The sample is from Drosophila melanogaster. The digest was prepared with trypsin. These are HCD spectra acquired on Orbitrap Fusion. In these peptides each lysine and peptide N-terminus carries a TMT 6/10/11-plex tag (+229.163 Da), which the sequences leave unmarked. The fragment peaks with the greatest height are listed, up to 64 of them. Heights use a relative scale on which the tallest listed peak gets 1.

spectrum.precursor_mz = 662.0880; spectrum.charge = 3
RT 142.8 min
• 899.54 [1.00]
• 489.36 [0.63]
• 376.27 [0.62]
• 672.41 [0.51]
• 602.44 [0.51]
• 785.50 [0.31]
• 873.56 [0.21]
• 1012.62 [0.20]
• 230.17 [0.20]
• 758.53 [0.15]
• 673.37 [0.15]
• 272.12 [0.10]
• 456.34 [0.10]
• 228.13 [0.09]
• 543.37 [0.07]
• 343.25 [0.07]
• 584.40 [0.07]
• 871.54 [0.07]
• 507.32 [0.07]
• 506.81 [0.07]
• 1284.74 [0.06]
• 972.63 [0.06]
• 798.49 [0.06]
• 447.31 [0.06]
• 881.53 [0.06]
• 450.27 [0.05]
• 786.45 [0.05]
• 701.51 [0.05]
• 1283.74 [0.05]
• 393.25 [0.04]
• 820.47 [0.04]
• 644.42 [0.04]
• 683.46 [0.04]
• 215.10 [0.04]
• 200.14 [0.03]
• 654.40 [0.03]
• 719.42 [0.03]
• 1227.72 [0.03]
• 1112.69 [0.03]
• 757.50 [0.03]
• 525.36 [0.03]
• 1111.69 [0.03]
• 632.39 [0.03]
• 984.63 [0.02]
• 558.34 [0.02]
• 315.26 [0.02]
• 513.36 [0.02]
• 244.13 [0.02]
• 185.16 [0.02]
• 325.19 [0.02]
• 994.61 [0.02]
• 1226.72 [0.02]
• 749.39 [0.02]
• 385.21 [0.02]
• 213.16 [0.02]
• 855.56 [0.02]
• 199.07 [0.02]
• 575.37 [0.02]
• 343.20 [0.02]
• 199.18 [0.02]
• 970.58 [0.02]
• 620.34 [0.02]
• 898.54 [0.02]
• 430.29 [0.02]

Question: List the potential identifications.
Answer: LLSELNIVDGVILK (prob. 0.99)

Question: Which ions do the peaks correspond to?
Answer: {"b6+": 899.54, "y2+": 489.36, "y1+": 376.27, "b4+": 672.41, "y3+": 602.44, "b5+": 785.50, "y6+": 873.56, "b7+": 1012.62, "whole tag": 230.17, "y5+": 758.53, "int(VDG)": 272.12, "b2+": 456.34, "int(LN)": 228.13, "b3+": 543.37, "b1+": 343.25, "a6+": 871.54, "b10+ iso1": 1284.74, "y7+": 972.63, "b6-H2O+": 881.53, "y4+": 701.51, "b10+": 1283.74, "a4+": 644.42, "int(VD)": 215.10, "int(LN-CO)": 200.14, "b4-H2O+": 654.40, "b9+ iso1": 1227.72, "b8+ iso1": 1112.69, "a5+": 757.50, "b3-H2O+": 525.36, "b8+": 1111.69, "a7+": 984.63, "a1+": 315.26, "int(IV-CO)": 185.16, "b7-H2O+": 994.61, "b9+": 1226.72, "int(IVDG)": 385.21, "int(IV)": 213.16, "y6-H2O+": 855.56}

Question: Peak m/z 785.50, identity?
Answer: For m/z 785.50, the assignment is b5+: the first 5 residues (LLSEL), charge 1+.

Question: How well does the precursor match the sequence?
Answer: The theoretical m/z is 662.0868, which gives an error of +1.8 ppm.

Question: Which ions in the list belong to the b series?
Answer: b1, b2, b3, b4, b5, b6, b7, b8, b9 and b10.